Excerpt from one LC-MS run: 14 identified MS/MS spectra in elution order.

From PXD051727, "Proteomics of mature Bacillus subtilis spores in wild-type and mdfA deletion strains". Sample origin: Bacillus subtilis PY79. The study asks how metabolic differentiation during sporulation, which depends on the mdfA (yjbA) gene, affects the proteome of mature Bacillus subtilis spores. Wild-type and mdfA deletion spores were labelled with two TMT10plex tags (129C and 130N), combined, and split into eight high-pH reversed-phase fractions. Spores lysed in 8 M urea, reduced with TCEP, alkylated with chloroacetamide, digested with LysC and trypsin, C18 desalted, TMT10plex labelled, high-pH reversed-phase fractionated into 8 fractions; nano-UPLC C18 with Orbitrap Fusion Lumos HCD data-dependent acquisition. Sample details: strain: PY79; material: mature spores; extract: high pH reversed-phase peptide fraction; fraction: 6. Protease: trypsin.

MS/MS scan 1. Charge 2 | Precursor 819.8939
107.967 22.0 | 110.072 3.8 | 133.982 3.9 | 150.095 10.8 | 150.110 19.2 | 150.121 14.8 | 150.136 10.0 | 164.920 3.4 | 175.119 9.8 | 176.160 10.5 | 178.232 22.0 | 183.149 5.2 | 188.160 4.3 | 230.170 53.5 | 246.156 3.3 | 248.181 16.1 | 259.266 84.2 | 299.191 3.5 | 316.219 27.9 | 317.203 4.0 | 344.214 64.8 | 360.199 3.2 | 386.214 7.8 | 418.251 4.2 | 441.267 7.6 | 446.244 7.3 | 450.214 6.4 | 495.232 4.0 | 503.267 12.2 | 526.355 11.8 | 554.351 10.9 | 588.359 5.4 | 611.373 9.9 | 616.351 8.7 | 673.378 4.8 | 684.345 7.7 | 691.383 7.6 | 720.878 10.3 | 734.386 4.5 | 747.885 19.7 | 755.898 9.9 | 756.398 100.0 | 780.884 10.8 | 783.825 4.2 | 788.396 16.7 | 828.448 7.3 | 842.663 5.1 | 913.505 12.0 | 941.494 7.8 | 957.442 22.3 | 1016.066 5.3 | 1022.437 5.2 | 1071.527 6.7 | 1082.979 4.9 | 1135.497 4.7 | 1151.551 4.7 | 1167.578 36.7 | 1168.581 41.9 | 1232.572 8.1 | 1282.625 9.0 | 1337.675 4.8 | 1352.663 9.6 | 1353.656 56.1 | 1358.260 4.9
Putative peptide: [+229.1629]-NPIGSENM[+15.9949]TGM[+15.9949]AR, 99%
PTMs: a TMT 6/10/11-plex tag on the N-terminus, oxidation on M8 and oxidation on M11
Protein: Adenylosuccinate lyase (purB, P12047)
Precursor neutral mass: 1637.773 Da
Order taken from the database: S5-N7, M8-T9, G10-M11
Annotated peaks:
y1	175.119
y2	246.156
y4	450.214
b1	344.214
b2	441.267
b3	554.351
b4	611.373
b7	941.494
y4-CH4SO	386.214
a1	316.219
a3	526.355
cleaved tag	230.170

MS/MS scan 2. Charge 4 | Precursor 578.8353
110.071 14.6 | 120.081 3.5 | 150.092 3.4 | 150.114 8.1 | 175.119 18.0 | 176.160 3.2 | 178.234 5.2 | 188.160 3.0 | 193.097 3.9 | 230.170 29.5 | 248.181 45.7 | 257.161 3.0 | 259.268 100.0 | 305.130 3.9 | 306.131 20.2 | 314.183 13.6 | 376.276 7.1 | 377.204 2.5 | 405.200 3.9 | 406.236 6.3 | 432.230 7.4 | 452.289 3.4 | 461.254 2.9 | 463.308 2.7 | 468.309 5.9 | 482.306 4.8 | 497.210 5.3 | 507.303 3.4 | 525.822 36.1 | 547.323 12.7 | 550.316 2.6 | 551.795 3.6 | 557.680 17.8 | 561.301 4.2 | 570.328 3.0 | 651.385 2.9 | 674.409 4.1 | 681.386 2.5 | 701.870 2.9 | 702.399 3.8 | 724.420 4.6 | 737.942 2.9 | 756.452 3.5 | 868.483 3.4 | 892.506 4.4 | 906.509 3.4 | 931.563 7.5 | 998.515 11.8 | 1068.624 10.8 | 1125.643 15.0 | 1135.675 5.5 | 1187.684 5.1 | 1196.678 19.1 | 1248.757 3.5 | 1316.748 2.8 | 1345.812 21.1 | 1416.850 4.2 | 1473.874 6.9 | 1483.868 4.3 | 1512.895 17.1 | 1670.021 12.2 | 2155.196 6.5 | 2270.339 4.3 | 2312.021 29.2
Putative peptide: [+229.1629]-AGTSGVHGAPLGK[+229.1629]EESK[+229.1629], 90%
PTMs: a TMT 6/10/11-plex tag on the N-terminus, a TMT 6/10/11-plex tag on K13 and a TMT 6/10/11-plex tag on K17
Protein: Transketolase (tkt, P45694)
Precursor neutral mass: 2311.312 Da
Order taken from the database: A1-V6, G12-E15
Annotated peaks:
y1	376.276
y2	463.308
y6	1135.675
y7	1248.757
y8	1345.812
y9	1416.850
y10	1473.874
b6	702.399
a6	674.409
immonium H	110.071
cleaved tag	230.170

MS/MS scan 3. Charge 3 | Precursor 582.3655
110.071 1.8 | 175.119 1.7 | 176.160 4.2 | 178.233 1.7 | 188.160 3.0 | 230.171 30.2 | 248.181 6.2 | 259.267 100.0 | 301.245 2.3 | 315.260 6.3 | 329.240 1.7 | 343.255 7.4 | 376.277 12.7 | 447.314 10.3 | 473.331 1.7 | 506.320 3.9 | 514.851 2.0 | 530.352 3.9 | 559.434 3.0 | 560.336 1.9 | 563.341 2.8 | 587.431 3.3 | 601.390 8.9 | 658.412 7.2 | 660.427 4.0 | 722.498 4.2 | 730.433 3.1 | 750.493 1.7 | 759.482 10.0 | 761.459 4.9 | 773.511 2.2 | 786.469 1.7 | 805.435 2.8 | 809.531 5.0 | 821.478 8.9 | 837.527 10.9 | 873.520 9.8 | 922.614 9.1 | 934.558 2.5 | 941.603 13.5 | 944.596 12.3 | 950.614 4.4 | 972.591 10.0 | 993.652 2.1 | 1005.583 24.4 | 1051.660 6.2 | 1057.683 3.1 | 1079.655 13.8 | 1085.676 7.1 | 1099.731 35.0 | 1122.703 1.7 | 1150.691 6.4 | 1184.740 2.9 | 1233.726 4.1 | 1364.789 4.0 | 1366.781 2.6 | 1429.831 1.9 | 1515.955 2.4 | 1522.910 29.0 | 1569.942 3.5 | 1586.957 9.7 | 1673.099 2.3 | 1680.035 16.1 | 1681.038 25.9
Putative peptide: [+229.1629]-GK[+229.1629]DNVIVNAK[+229.1629], 90%
PTMs: a TMT 6/10/11-plex tag on the N-terminus, a TMT 6/10/11-plex tag on K2 and a TMT 6/10/11-plex tag on K10
Protein: Uncharacterized protein YwnB (ywnB, P71037)
Precursor neutral mass: 1744.075 Da
Order taken from the database: G1-D3
Annotated peaks:
y1	376.277
y2	447.314
y4	660.427
y5	773.511
b3	759.482
b4	873.520
b5	972.591
b6	1085.676
b7	1184.740
a5	944.596
a6	1057.683
cleaved tag	230.171

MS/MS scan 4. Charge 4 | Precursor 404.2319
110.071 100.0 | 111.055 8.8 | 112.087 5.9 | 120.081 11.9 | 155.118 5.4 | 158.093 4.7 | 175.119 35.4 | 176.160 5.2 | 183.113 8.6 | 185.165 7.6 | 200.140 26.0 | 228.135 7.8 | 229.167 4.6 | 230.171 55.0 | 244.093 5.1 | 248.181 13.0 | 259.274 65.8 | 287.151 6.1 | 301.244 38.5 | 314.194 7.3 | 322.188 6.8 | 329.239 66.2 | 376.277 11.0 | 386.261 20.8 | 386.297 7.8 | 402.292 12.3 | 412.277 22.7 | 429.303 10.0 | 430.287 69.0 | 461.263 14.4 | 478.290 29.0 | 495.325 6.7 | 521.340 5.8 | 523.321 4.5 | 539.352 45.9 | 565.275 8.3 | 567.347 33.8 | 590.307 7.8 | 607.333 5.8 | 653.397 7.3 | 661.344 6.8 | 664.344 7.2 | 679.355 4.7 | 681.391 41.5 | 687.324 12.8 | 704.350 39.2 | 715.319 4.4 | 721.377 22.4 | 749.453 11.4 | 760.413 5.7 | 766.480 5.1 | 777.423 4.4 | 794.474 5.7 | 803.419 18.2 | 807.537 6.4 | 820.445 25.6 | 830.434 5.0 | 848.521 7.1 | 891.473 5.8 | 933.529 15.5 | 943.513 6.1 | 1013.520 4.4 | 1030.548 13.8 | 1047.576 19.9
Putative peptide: [+229.1629]-VTHNLVNEFRR, 99%
PTMs: a TMT 6/10/11-plex tag on the N-terminus
Protein: Transcriptional regulatory protein DegU (degU, P13800)
Precursor neutral mass: 1612.898 Da
Order taken from the database: F9-R10
Annotated peaks:
y1	175.119
y3	478.290
y4	607.333
y5	721.377
y6	820.445
y7	933.529
y8	1047.576
b1	329.239
b2	430.287
b3	567.347
b4	681.391
b5	794.474
y1-NH3	158.093
y2-NH3	314.194
y3-NH3	461.263
y4-NH3	590.307
y5-NH3	704.350
y6-NH3	803.419
y8-NH3	1030.548
b2-H2O	412.277
a1	301.244
a2	402.292
a3	539.352
a4	653.397
a5	766.480
internal NL-CO	200.140
internal NL	228.135
internal NE	244.093
immonium H	110.071
immonium R-NH3	112.087
immonium F	120.081
cleaved tag	230.171

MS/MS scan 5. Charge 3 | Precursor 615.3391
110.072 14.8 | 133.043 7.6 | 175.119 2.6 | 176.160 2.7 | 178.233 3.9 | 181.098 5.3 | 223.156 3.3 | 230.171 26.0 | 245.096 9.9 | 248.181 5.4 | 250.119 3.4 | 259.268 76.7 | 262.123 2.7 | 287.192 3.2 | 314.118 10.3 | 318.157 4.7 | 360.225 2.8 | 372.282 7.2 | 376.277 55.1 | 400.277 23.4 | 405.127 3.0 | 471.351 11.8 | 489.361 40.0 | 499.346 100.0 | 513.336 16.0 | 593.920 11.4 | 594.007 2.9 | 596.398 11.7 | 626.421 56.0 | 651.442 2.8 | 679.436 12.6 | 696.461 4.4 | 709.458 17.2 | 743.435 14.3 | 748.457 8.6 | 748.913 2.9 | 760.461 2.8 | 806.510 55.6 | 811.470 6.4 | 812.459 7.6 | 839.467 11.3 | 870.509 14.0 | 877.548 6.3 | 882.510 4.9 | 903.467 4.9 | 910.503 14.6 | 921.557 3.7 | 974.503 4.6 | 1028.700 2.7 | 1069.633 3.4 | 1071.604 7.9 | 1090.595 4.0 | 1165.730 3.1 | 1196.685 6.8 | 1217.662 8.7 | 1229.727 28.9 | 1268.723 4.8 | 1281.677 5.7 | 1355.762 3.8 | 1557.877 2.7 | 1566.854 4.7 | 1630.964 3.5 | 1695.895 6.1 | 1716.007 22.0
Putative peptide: [+229.1629]-GIVPM[+15.9949]C[+57.0215]APM[+15.9949]HIK[+229.1629], 99%
PTMs: a TMT 6/10/11-plex tag on the N-terminus, oxidation on M5, carbamidomethylation on C6, oxidation on M9 and a TMT 6/10/11-plex tag on K12
Protein: Carboxylesterase (est, O32232)
Precursor neutral mass: 1842.995 Da
Order taken from the database: P8-M9
Annotated peaks:
y1	376.277
y2	489.361
y3	626.421
y5	870.509
b1	287.192
b2	400.277
b3	499.346
b4	596.398
b5	743.435
b6	903.467
b7	974.503
y4-CH4SO	709.458
y5-CH4SO	806.510
y6-CH4SO	877.548
y9-CH4SO	1281.677
b5-CH4SO	679.436
b6-CH4SO	839.467
b7-CH4SO	910.503
a2	372.282
a3	471.351
precursor-CH4SO+++	594.007
internal PM[+15.9949]	245.096
internal PM[+15.9949]C[+57.0215]	405.127
immonium H	110.072
immonium C(cam)	133.043
cleaved tag	230.171

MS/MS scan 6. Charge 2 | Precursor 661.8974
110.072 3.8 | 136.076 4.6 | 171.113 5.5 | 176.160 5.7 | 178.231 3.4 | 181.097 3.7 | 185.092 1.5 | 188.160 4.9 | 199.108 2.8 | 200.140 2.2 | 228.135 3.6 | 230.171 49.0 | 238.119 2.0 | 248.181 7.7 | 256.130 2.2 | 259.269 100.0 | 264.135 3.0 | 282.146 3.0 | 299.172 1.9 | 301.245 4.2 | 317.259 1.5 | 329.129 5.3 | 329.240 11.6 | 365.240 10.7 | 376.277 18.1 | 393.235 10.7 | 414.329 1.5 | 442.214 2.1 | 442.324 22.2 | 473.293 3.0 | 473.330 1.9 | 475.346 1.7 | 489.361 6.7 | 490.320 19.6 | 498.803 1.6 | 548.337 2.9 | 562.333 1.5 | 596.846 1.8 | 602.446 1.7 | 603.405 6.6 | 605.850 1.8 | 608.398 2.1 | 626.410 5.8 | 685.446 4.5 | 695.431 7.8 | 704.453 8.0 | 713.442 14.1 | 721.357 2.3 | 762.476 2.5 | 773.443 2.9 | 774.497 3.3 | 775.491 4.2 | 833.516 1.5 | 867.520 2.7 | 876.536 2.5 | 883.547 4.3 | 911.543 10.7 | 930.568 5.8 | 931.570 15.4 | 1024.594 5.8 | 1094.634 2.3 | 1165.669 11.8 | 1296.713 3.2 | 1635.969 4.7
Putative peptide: [+229.1629]-YPAC[+57.0215]ILK[+229.1629], 90%
PTMs: a TMT 6/10/11-plex tag on the N-terminus, carbamidomethylation on C4 and a TMT 6/10/11-plex tag on K7
Protein: Iron-sulfur cluster assembly protein SufB (sufB, O32162)
Precursor neutral mass: 1321.780 Da
Order taken from the database: none
Annotated peaks:
y1	376.277
y2	489.361
y3	602.446
y4	762.476
y5	833.516
y6	930.568
b1	393.235
b4	721.357
a1	365.240
immonium Y	136.076
cleaved tag	230.171
Likely interfering peptide: [+229.1629]-VLPSSPTPTTATINK[+229.1629], charge 3, m/z 662.40; its peaks: b2 442.324, y2 490.320, y3 603.405, b4 626.410, y4 704.453, b5 713.442, y5 775.491, y6 876.536, b7 911.543

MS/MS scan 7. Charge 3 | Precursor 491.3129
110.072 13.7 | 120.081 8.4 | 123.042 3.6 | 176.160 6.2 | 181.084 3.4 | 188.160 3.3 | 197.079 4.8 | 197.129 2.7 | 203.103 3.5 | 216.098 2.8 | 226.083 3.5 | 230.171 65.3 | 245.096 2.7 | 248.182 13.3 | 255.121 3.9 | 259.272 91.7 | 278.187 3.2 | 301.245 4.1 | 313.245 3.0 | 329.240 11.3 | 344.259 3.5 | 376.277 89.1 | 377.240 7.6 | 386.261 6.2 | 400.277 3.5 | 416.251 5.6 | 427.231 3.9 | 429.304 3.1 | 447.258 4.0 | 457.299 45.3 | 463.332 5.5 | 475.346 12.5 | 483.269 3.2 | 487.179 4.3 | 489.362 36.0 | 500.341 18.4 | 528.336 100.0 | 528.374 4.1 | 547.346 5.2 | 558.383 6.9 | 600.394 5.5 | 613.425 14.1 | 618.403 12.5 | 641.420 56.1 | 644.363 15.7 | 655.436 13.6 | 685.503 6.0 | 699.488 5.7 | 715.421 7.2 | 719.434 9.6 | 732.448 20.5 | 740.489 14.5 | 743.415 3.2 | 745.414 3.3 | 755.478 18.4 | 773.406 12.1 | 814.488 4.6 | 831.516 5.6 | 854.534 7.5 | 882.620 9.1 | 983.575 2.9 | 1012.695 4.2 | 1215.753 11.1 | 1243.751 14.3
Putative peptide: [+229.1629]-VQAIVNELK[+229.1629], 99%
PTMs: a TMT 6/10/11-plex tag on the N-terminus and a TMT 6/10/11-plex tag on K9
Protein: Transcription termination/antitermination protein NusA (nusA, P32727)
Precursor neutral mass: 1470.917 Da
Order taken from the database: none
Annotated peaks:
y1	376.277
y2	489.362
y3	618.403
y4	732.448
y5	831.516
b1	329.240
b2	457.299
b3	528.336
b4	641.420
b5	740.489
b6	854.534
b7	983.575
y3-H2O	600.394
y4-NH3	715.421
y5-NH3	814.488
a1	301.245
a2	429.304
a3	500.341
a4	613.425
cleaved tag	230.171

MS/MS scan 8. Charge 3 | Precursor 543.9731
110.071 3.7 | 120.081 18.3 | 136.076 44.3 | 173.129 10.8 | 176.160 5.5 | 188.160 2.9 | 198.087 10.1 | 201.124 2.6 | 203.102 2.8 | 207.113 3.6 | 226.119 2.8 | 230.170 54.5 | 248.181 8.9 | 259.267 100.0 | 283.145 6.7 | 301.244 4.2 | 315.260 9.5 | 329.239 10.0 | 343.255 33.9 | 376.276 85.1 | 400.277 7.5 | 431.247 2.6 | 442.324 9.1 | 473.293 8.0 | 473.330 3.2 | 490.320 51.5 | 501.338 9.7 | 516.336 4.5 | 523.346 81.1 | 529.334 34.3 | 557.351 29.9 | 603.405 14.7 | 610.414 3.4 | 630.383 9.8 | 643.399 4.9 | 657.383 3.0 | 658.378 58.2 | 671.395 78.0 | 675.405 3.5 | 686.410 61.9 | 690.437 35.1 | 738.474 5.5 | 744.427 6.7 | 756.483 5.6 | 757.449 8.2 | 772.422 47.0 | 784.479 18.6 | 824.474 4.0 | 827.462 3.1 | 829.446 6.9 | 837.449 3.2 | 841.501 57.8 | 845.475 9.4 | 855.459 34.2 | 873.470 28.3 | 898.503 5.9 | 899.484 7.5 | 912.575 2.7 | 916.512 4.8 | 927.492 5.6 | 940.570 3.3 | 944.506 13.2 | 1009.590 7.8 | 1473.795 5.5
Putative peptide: [+229.1629]-LWENTAYFK[+229.1629], 99%
PTMs: a TMT 6/10/11-plex tag on the N-terminus and a TMT 6/10/11-plex tag on K9
Protein: 8-amino-7-oxononanoate synthase 1 (kbl, O31777)
Precursor neutral mass: 1628.897 Da
Order taken from the database: none
Annotated peaks:
y1	376.276
y2	523.346
y3	686.410
y4	757.449
b1	343.255
b2	529.334
b3	658.378
b4	772.422
b5	873.470
b6	944.506
b5-H2O	855.459
a1	315.260
a2	501.338
a3	630.383
a4	744.427
a5	845.475
a6	916.512
immonium F	120.081
immonium Y	136.076
cleaved tag	230.170

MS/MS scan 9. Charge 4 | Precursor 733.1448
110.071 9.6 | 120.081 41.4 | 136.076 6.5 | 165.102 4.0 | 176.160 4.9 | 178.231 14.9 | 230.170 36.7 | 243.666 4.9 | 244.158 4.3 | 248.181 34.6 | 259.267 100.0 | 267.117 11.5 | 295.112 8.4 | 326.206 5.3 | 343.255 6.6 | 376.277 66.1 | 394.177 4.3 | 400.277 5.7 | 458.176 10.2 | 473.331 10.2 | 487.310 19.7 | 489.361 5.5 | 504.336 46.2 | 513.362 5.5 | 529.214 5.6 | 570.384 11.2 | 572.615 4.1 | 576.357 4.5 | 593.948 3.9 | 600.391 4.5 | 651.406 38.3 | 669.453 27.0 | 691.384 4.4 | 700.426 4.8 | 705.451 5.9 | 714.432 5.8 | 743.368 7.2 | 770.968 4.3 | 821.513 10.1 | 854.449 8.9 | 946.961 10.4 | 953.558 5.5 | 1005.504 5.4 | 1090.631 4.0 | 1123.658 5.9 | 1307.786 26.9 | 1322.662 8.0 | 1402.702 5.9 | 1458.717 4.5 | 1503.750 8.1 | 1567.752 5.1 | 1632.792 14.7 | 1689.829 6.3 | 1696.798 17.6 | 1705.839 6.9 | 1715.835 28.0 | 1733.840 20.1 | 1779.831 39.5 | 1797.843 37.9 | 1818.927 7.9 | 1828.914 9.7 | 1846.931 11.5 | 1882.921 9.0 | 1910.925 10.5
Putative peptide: [+229.1629]-M[+15.9949]FYAVQQSEHTETLVVGLFQK[+229.1629], 90%
PTMs: a TMT 6/10/11-plex tag on the N-terminus, oxidation on M1 and a TMT 6/10/11-plex tag on K21
Protein: Probable cytosol aminopeptidase (pepA, O32106)
Precursor neutral mass: 2928.550 Da
Order taken from the database: M1-T11, G17-L18
Annotated peaks:
y1	376.277
y2	504.336
y3	651.406
y3++	326.206
y5	821.513
b11	1567.752
b12	1696.798
b13	1797.843
b14	1910.925
b15++	1005.504
y2-NH3	487.310
y2-NH3++	244.158
b10-CH4SO	1402.702
b11-CH4SO	1503.750
b12-CH4SO	1632.792
b13-CH4SO	1733.840
b13-H2O	1779.831
b14-CH4SO	1846.931
b14-H2O++	946.961
a14	1882.921
immonium H	110.071
immonium F	120.081
immonium Y	136.076
cleaved tag	230.170
Likely interfering peptide: [+229.1629]-LGISFETIK[+229.1629], charge 2, m/z 733.45; its peaks: b2 400.277, y2 489.361, b3 513.362, b4 600.391, y6 953.558, y8 1123.658

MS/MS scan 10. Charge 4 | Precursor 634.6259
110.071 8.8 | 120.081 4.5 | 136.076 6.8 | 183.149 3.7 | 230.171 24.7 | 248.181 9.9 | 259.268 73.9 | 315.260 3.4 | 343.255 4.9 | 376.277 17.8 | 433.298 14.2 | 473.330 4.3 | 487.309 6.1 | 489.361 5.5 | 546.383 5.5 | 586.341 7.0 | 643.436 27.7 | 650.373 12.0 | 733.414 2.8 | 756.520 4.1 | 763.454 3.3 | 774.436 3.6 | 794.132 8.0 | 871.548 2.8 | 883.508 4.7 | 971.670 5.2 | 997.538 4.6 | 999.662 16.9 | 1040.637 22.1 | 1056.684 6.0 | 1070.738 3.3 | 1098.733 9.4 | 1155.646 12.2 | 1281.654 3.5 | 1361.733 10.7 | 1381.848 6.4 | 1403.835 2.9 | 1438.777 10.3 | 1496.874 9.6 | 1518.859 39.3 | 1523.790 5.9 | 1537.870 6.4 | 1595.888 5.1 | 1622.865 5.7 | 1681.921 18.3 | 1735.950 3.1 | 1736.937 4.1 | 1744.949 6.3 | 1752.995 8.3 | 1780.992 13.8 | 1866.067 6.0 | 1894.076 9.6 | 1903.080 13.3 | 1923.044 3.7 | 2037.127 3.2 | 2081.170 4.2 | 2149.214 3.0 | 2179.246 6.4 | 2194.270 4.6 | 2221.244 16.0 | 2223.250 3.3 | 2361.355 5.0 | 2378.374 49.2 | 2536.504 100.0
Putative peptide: [+229.1629]-VSAYLPGFK[+229.1629]DQPGDLIK[+229.1629], 90%
PTMs: a TMT 6/10/11-plex tag on the N-terminus, a TMT 6/10/11-plex tag on K9 and a TMT 6/10/11-plex tag on K17
Protein: N-acetylmuramyl-L-alanine amidase (amiE, O05213)
Precursor neutral mass: 2534.474 Da
Order taken from the database: V1-A3, P6-Q11, P12-L15
Annotated peaks:
y1	376.277
y2	489.361
y6	871.548
b3	487.309
b4	650.373
b5	763.454
immonium F	120.081
immonium Y	136.076
cleaved tag	230.171

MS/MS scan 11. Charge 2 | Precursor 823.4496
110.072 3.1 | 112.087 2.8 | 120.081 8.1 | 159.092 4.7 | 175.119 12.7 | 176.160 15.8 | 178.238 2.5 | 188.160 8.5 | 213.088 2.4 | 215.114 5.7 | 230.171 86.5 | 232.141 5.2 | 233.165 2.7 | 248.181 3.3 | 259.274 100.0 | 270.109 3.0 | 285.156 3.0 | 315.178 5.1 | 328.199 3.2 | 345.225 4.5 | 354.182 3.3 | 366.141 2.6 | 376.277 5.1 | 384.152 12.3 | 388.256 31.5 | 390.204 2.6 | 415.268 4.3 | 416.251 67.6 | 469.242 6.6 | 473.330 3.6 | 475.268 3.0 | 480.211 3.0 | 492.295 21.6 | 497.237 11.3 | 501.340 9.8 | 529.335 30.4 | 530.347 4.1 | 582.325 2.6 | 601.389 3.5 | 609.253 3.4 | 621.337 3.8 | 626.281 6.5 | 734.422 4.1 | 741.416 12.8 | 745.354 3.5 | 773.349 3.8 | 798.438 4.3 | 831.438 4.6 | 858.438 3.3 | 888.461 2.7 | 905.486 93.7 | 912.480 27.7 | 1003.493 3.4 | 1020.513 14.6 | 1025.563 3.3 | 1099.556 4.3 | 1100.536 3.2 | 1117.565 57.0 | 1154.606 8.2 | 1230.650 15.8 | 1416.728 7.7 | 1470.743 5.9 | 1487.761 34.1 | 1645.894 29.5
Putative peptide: [+229.1629]-WLPDGNIEFLGR, 95%
PTMs: a TMT 6/10/11-plex tag on the N-terminus
Protein: Surfactin synthase subunit 2 (srfAB, Q04747)
Precursor neutral mass: 1644.885 Da
Order taken from the database: none
Annotated peaks:
y1	175.119
y2	232.141
y3	345.225
y4	492.295
y5	621.337
y6	734.422
y8	905.486
y9	1020.513
y10	1117.565
y11	1230.650
b1	416.251
b2	529.335
b4	741.416
b5	798.438
b6	912.480
b7	1025.563
b8	1154.606
y2-NH3	215.114
y3-NH3	328.199
y4-NH3	475.268
y7-NH3	831.438
y8-NH3	888.461
y9-NH3	1003.493
y10-H2O	1099.556
y10-NH3	1100.536
a1	388.256
a2	501.340
precursor	1645.894
internal PD	213.088
internal PDG	270.109
internal GNI	285.156
internal PDGN	384.152
internal IEF	390.204
internal PDGNI	497.237
internal PDGNIE	626.281
immonium R-NH3	112.087
immonium F	120.081
immonium W	159.092
cleaved tag	230.171

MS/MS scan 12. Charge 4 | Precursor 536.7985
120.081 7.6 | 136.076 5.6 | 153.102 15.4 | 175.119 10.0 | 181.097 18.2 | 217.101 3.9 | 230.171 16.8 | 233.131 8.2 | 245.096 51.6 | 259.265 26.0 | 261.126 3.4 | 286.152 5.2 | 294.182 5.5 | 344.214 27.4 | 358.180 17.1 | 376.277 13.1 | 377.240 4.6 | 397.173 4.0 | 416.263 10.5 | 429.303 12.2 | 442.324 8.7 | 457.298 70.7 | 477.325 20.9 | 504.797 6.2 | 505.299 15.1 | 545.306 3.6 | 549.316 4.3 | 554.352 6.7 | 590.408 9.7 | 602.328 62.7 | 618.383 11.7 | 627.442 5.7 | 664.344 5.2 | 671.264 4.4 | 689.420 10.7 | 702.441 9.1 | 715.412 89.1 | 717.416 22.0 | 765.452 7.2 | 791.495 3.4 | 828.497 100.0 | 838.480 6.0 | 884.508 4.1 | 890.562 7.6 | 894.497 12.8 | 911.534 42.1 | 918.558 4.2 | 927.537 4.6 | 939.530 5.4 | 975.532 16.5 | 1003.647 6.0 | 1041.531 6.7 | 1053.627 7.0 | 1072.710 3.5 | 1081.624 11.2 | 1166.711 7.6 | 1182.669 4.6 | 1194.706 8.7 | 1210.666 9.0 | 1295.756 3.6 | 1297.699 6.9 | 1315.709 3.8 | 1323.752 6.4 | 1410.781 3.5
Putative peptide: [+229.1629]-FQLFEM[+15.9949]PSETVLTK[+229.1629], 90%
PTMs: a TMT 6/10/11-plex tag on the N-terminus, oxidation on M6 and a TMT 6/10/11-plex tag on K14
Protein: Acetate kinase (ackA, P37877)
Precursor neutral mass: 2143.165 Da
Order taken from the database: P7-V11
Annotated peaks:
y1	376.277
y2	477.325
y3	590.408
b1	377.240
b2	505.299
b3	618.383
b4	765.452
b5	894.497
b6	1041.531
immonium F	120.081
cleaved tag	230.171

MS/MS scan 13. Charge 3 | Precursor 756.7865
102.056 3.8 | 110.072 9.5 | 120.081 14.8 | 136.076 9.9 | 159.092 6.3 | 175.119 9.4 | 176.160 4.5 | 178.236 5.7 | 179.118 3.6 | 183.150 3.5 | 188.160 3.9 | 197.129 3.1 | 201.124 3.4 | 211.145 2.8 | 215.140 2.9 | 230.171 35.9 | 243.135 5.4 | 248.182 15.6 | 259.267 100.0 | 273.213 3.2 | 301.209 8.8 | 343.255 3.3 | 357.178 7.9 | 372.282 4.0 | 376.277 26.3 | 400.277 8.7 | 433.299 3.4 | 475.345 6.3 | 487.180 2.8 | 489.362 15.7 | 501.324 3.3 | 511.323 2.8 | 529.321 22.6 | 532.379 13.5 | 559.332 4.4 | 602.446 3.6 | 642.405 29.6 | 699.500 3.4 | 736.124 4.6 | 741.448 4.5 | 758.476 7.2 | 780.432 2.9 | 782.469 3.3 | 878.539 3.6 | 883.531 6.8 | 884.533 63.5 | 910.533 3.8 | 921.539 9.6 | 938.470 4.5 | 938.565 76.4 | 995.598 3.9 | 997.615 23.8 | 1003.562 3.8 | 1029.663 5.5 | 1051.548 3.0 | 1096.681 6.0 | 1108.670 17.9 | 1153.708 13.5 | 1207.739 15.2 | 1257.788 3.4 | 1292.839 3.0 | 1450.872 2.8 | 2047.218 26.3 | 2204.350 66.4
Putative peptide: [+229.1629]-AVELLELVGIPM[+15.9949]PEK[+229.1629]R, 99%
PTMs: a TMT 6/10/11-plex tag on the N-terminus, oxidation on M12 and a TMT 6/10/11-plex tag on K15
Protein: Oligopeptide transport ATP-binding protein OppD (oppD, P24136)
Precursor neutral mass: 2267.338 Da
Order taken from the database: L5-E6, I10-M12, P13-E14
Annotated peaks:
y1	175.119
y2	532.379
y4	758.476
b1	301.209
b2	400.277
b3	529.321
b4	642.405
b6	884.533
b7	997.615
b8	1096.681
b9	1153.708
y4-NH3	741.448
y6-CH4SO	938.565
y8-CH4SO	1108.670
y9-CH4SO	1207.739
a1	273.213
a2	372.282
a3	501.324
immonium E	102.056
cleaved tag	230.171

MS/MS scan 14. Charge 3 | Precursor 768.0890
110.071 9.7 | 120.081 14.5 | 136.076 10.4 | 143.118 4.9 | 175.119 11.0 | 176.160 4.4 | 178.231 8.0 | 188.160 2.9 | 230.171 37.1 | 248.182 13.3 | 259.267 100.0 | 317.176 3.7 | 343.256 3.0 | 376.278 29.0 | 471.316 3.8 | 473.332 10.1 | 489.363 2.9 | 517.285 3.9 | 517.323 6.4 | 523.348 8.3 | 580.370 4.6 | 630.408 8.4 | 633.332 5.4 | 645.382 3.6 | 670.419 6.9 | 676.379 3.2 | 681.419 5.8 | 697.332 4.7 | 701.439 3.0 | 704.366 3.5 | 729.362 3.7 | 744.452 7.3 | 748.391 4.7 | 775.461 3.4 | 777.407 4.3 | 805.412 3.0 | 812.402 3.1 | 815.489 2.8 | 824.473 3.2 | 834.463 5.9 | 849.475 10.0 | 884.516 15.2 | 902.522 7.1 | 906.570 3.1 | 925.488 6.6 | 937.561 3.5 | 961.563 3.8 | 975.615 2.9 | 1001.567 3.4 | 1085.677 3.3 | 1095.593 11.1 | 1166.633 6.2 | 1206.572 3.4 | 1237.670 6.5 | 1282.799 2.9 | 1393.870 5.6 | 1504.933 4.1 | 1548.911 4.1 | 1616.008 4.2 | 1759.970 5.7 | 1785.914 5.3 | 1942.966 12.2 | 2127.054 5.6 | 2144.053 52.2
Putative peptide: [+229.1629]-VTSLNASVAAGLLM[+15.9949]YEVYR, 90%
PTMs: a TMT 6/10/11-plex tag on the N-terminus and oxidation on M14
Protein: Putative TrmH family tRNA/rRNA methyltransferase YacO (yacO, Q06753)
Precursor neutral mass: 2301.245 Da
Order taken from the database: V1-S3, V8-M14, Y15-Y18
Annotated peaks:
y1	175.119
y5	729.362
b3	517.323
b4	630.408
b5	744.452
b6	815.489
b7	902.522
y6-CH4SO	812.402
y7-CH4SO	925.488
y9-CH4SO	1095.593
y10-CH4SO	1166.633
y11-CH4SO	1237.670
b7-H2O	884.516
immonium Y	136.076
cleaved tag	230.171